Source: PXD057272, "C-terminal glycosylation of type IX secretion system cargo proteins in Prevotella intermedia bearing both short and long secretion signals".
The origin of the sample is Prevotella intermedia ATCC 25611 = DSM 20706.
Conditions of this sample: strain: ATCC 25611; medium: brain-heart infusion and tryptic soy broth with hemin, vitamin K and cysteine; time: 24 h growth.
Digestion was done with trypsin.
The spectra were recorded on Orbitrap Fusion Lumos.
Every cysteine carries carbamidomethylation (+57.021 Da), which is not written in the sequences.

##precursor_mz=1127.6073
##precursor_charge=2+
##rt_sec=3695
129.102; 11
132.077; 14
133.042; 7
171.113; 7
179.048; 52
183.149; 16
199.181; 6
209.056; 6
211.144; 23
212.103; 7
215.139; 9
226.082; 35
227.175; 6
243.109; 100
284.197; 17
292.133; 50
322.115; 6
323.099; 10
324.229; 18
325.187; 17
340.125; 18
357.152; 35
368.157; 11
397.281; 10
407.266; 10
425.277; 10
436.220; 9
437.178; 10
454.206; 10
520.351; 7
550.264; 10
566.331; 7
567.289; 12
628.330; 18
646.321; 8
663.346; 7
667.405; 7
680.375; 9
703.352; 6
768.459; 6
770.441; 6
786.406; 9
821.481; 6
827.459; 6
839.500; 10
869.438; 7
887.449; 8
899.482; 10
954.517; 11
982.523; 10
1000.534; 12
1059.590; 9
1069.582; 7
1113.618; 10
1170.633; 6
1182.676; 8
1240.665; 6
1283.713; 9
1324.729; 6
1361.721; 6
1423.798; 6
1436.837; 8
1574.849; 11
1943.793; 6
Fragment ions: 179.048 = y(1) +C, 292.133 = y(2) +I, 1059.590 = y(9), 1574.849 = y(14), 243.109 = b(2) +NQ, 357.152 = b(3) +N, 454.206 = b(4) +P, 567.289 = b(5) +I, 680.375 = b(6) +I, 226.082 = b(2)-NH3, 340.125 = b(3)-NH3, 437.178 = b(4)-NH3, 550.264 = b(5)-NH3, 663.346 = b(6)-NH3, 171.113 = int. LG, 183.149 = int. PI-CO, 199.181 = int. II-CO, 211.144 = int. PI, 212.103 = int. NP, 215.139 = int. IT, 227.175 = int. II, 284.197 = int. LLG, 324.229 = int. PII, 325.187 = int. NPI, 397.281 = int. LLGL, 425.277 = int. PIIT, 667.405 = int. PIITLE, 133.042 = Imm-C(cam)
Rank 1: NQNPIITLETADKQLLGLIC 0.90
Calculated monoisotopic mass: 2253.2039 Da
Precursor mass error: -1.7 ppm
Explained intensity: 64%
Backbone bonds with an ion: 8 of 19
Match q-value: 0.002
Observed mass: 2253.200 Da
Termini: one end was not made by the enzyme